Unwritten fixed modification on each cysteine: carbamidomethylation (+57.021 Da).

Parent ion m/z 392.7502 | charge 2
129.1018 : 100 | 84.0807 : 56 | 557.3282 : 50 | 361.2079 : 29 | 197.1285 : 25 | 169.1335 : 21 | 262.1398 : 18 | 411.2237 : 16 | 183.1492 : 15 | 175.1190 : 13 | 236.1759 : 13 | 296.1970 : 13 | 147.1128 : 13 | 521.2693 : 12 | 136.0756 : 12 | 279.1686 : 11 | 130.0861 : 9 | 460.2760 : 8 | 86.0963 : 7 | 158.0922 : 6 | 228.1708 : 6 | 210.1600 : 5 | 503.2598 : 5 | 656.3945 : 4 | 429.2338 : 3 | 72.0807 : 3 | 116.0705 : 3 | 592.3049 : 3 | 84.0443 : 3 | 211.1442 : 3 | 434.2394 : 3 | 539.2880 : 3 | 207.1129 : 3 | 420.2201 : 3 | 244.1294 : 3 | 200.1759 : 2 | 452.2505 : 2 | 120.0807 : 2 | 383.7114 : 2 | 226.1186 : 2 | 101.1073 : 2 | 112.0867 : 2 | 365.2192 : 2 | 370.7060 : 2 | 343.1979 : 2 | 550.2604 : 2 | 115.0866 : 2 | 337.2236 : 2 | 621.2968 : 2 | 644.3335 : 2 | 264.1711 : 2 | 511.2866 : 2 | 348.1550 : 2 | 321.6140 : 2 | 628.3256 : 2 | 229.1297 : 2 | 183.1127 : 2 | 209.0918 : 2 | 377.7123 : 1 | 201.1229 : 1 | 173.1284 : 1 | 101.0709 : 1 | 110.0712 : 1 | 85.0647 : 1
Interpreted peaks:
y1 +K: 147.1128
y2 +D: 262.1398
y3 +V: 361.2079
y4 +V: 460.2760
y5 +P: 557.3282
y5++: 279.1686
y6 +V: 656.3945
b2 +KV: 228.1708
y1-H2O: 129.1018
y1-NH3: 130.0861
y2-H2O: 244.1294
y3-H2O: 343.1979
b2-H2O: 210.1600
b2-NH3: 211.1442
a1: 101.1073
a2: 200.1759
int VPV: 296.1970
int PVVD: 411.2237
imm(V): 72.0807
imm(K-NH3): 84.0807
Peptide: KVPVVDK
How sure: very high, 99%
Modifications: none
Molecular formula: C36H65N9O10
Theoretical neutral mass: 783.4854 Da
Mass error: +0.5 ppm
Matched intensity: 64%
Taxon: Pisum sativum
Precursor neutral mass: 783.486 Da
Order not shown by the fragments: none

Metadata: organism=Lathyrus oleraceus. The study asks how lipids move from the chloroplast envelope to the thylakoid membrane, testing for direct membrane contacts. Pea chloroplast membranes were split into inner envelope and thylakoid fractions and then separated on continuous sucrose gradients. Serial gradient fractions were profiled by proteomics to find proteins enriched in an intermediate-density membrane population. Proteolysis: trypsin. MS/MS acquired on Orbitrap Eclipse.